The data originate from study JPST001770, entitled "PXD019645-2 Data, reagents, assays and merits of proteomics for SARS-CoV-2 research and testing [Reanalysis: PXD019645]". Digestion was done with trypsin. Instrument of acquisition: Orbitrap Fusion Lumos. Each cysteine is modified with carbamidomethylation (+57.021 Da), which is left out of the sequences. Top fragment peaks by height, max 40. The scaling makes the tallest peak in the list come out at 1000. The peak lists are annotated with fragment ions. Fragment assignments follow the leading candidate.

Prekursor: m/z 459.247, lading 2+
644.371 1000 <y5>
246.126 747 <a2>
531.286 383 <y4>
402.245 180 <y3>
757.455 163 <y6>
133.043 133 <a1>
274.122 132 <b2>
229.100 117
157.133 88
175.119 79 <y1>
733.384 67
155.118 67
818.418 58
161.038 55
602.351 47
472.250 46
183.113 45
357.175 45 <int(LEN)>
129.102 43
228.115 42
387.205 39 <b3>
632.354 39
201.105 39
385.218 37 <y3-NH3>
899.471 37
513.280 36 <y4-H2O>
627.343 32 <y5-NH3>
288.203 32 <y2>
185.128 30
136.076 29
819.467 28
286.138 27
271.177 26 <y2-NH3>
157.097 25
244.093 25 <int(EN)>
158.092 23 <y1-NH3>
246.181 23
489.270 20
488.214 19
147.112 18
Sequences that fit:
  CLLENIR, almost certain
Molecular formula: C38H68N12O12S | Theoretical neutral mass: 916.4800 Da | Bond coverage: 6 of 6 | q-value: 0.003 | Precursor neutral mass: 916.479 Da